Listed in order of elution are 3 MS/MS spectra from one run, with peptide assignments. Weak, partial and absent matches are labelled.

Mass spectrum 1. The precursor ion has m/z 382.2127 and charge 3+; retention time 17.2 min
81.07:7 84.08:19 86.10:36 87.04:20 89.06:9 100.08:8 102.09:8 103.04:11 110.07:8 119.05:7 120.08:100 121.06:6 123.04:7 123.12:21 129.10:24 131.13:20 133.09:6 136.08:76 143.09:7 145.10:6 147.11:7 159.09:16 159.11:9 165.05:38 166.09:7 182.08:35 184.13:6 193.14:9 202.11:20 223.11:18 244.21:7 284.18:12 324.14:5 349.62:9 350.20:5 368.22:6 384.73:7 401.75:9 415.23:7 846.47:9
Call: WHIRAVTVY
Confidence: 0.50
Other contenders: anything else (0.50)
Assigned peaks:
81.07 7 n/a
84.08 19 n/a
86.10 36 imm L/I
87.04 20 n/a
89.06 9 n/a
100.08 8 n/a
102.09 8 n/a
103.04 11 n/a
110.07 8 imm H
119.05 7 n/a
120.08 100 n/a
121.06 6 n/a
123.04 7 n/a
123.12 21 n/a
129.10 24 n/a
131.13 20 n/a
133.09 6 n/a
136.08 76 imm Y
143.09 7 n/a
145.10 6 n/a
147.11 7 n/a
159.09 16 imm W
159.11 9 n/a
165.05 38 n/a
166.09 7 n/a
182.08 35 y1+
184.13 6 n/a
193.14 9 n/a
202.11 20 n/a
223.11 18 n/a
244.21 7 n/a
284.18 12 n/a
324.14 5 b2+
349.62 9 n/a
350.20 5 n/a
368.22 6 n/a
384.73 7 n/a
401.75 9 n/a
415.23 7 n/a
846.47 9 b7-H2O+

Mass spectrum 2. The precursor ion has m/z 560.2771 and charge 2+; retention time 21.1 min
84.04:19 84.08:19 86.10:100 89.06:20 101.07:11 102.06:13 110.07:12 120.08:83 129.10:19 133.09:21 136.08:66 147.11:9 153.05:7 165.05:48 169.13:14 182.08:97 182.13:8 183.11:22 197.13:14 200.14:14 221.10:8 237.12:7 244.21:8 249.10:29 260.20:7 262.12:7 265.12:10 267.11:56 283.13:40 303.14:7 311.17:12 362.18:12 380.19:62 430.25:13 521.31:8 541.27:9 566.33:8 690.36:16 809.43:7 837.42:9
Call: EHLPVGGFTY
Confidence: 0.95
Elemental formula: C53H74N12O15
Assigned peaks:
84.04 19 imm E-H2O
84.08 19 n/a
86.10 100 imm L/I
89.06 20 n/a
101.07 11 n/a
102.06 13 a1+
110.07 12 imm H
120.08 83 imm F
129.10 19 n/a
133.09 21 n/a
136.08 66 imm Y
147.11 9 n/a
153.05 7 n/a
165.05 48 n/a
169.13 14 int PV-CO
182.08 97 y1+
182.13 8 n/a
183.11 22 n/a
197.13 14 int PV
200.14 14 n/a
221.10 8 n/a
237.12 7 n/a
244.21 8 n/a
249.10 29 b2-H2O+
260.20 7 n/a
262.12 7 int GGF
265.12 10 y2-H2O+
267.11 56 b2+
283.13 40 y2+
303.14 7 n/a
311.17 12 int PVGG
362.18 12 b3-H2O+
380.19 62 b3+
430.25 13 n/a
521.31 8 n/a
541.27 9 n/a
566.33 8 n/a
690.36 16 b7+
809.43 7 a8+
837.42 9 b8+

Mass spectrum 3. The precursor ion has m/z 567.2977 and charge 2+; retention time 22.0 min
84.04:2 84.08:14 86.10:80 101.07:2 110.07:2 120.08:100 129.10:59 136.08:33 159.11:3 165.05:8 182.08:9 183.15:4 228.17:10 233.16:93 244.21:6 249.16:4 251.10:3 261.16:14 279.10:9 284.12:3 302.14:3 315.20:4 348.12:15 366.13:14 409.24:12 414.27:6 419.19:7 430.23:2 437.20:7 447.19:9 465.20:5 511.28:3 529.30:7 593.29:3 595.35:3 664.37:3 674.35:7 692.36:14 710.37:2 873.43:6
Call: FIYDSVKVY
Confidence: 0.90
Elemental formula: C56H80N10O15
Assigned peaks:
84.04 2 n/a
84.08 14 imm K-NH3
86.10 80 imm L/I
101.07 2 n/a
110.07 2 n/a
120.08 100 imm F
129.10 59 n/a
136.08 33 imm Y
159.11 3 n/a
165.05 8 n/a
182.08 9 y1+
183.15 4 n/a
228.17 10 int VK
233.16 93 a2+
244.21 6 n/a
249.16 4 n/a
251.10 3 int YD-CO
261.16 14 b2+
279.10 9 int YD
284.12 3 int DSV-H2O
302.14 3 int DSV
315.20 4 int SVK
348.12 15 int YDS-H2O
366.13 14 int YDS
409.24 12 y3+
414.27 6 int SVKV
419.19 7 n/a
430.23 2 int DSVK
437.20 7 n/a
447.19 9 n/a
465.20 5 int YDSV
511.28 3 n/a
529.30 7 n/a
593.29 3 n/a
595.35 3 y5+
664.37 3 n/a
674.35 7 n/a
692.36 14 y6-H2O+
710.37 2 y6+
873.43 6 y7+

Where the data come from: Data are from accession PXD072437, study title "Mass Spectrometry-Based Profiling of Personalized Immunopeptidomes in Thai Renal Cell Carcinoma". Source species: Homo sapiens. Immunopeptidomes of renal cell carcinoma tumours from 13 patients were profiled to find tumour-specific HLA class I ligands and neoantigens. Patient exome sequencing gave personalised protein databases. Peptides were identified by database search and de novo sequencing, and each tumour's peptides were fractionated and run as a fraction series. Prep note: protease digestion skipped. The experiment used Q Exactive HF as its mass spectrometer.